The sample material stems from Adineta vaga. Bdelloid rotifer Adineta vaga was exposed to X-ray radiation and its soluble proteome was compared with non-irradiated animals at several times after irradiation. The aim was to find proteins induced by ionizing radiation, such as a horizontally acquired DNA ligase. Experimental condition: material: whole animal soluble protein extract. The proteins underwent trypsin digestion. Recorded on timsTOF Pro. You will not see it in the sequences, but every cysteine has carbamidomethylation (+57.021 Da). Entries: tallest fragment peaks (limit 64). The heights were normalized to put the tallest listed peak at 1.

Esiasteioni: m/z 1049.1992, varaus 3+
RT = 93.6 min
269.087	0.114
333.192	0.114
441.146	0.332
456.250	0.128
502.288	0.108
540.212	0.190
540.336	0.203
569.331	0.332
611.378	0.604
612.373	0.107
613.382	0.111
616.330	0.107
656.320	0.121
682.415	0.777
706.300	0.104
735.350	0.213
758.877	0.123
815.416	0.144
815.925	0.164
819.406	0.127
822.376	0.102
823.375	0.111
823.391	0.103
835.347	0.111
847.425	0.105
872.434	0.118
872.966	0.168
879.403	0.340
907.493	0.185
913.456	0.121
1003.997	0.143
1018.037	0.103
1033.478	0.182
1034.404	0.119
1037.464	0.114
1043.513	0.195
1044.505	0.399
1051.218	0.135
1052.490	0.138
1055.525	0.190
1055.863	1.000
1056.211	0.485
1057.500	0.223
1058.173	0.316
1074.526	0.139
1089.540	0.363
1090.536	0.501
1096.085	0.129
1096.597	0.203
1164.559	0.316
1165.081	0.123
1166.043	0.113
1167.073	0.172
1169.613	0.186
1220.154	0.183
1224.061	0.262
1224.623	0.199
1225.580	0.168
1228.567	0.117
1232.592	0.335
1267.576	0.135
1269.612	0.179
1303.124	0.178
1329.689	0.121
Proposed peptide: LVIAE(me)AAPTDAGTYELIAENPLGSIECSAR, probability 0.35
Peak labels: 333.192 y3, 735.350 y6, 822.376 y7, 879.403 y8, 1089.540 y10, 758.877 y14++, 815.416 y15++, 1232.592 y23++, 540.336 b5, 611.378 b6, 682.415 b7, 1224.061 y23-NH3++, 1043.513 precursor-NH3+++, 815.925 y15++ M+1